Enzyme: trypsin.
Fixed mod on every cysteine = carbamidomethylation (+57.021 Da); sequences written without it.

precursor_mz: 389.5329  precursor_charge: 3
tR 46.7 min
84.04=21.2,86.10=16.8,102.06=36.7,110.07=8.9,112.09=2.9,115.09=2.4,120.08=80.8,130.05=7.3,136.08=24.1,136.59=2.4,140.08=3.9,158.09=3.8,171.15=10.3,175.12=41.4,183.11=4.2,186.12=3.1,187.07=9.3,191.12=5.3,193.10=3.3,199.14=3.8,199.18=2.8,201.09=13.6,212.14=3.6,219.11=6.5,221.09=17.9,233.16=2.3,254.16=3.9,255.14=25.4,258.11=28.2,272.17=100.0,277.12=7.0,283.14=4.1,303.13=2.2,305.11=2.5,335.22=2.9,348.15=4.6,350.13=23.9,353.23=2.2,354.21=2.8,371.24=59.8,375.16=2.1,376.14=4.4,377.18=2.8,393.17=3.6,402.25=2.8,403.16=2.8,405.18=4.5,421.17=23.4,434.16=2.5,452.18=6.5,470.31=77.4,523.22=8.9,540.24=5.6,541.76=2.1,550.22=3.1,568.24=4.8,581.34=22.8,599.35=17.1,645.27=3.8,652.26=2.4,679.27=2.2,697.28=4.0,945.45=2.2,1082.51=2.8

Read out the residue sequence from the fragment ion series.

The 3+ precursor at m/z 389.5329 corresponds to a neutral mass of 1165.577 Da.

Series: y; read from: C-terminus; start: water plus a proton (19.018):
y1 175.12: +156.10 = R
y2 272.17: +97.05 = P
y3 371.24: +99.07 = V
y4 470.31: +99.07 = V
y5 599.35: +129.04 = E
How far from the last y ion to MH+? 567.23 = a stretch that the mass alone does not identify

b ions in order from the N-terminus, measured from a proton (1.007):
b2 221.09: +220.08 = a gap (could be G + Y, in either order)
b3 350.13: +129.04 = E
b4 421.17: +71.04 = A
b5 568.24: +147.07 = F
b6 697.28: +129.04 = E

That gives (220.08 Da)EAFEVVPR; these steps do not settle the rest.

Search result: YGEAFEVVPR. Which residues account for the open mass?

YG accounts for the 220.08 gap (calc. 220.085).
Its calculated mass is 1165.577 Da, and the precursor gives 1165.577.

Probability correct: 99%
Annotated peaks:
- y2, 272.17
- imm F, 120.08
- y4, 470.31
- y3, 371.24
- y1, 175.12
- imm E, 102.06
- GEA internal, 258.11
- y2-NH3, 255.14
- imm Y, 136.08
- b3, 350.13
- b4, 421.17
- y5-H2O, 581.34
- imm E-H2O, 84.04
- b2, 221.09
- y5, 599.35
- EA internal, 201.09
- VV-CO internal, 171.15
- GE internal, 187.07
- FE internal, 277.12
- AF internal, 219.11
- a5, 540.24
- AF-CO internal, 191.12
- b5, 568.24
- EAF internal, 348.15
- GEAF internal, 405.18
- b6, 697.28
- y2-H2O, 254.16
- VV internal, 199.14
- y1-NH3, 158.09
- a4, 393.17
- a2, 193.10
- y3++, 186.12
- imm R-NH3, 112.09
- b4-H2O, 403.16
- y3-NH3, 354.21
- y2++, 136.59
- b6-H2O, 679.27
- y3-H2O, 353.23